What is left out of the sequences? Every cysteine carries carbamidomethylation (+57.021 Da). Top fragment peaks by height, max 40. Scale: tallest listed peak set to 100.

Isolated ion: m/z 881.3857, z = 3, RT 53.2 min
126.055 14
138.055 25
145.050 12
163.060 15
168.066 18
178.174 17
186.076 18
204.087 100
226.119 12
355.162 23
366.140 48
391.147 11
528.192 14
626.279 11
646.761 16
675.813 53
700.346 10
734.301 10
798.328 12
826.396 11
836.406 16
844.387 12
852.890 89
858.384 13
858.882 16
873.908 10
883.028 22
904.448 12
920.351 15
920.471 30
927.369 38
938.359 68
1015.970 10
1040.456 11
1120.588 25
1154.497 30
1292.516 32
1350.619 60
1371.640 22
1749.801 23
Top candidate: EEVTM[Oxidation]QGM[Oxidation]PQEPVNIEDGDNYSK
Probability: 90%
Modifications: oxidation on M5 and oxidation on M8; Chemical formula: C108H168N28O45S2; Precursor error: +7.3 ppm; Explained intensity: 46%; Bonds covered: 8 of 22; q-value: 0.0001; Source protein: Ankyrin-2 (Ank2, Q8C8R3); Position in protein: 3857-3879; Order not fixed by the main ion series: E1-Q6, G7-M8, P9-E11, P12-V13, D17-G18, D19-K23
Fragment matches: {"852.890": "y15 2+", "938.359": "b8", "1350.619": "y12", "675.813": "y12 2+", "927.369": "y8", "1292.516": "b11", "1154.497": "y10", "355.162": "internal PQE", "920.351": "b8-H2O", "798.328": "y7", "226.119": "internal PQ", "1040.456": "y9", "626.279": "y5", "734.301": "b6"}

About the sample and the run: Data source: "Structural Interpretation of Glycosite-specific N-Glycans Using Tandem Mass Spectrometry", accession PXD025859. Recorded for this sample: organism: Mus musculus; material: brain; treatment: hexosaminidase. Enzyme: trypsin. The spectra come from Orbitrap Fusion Lumos, and fragmentation was by HCD.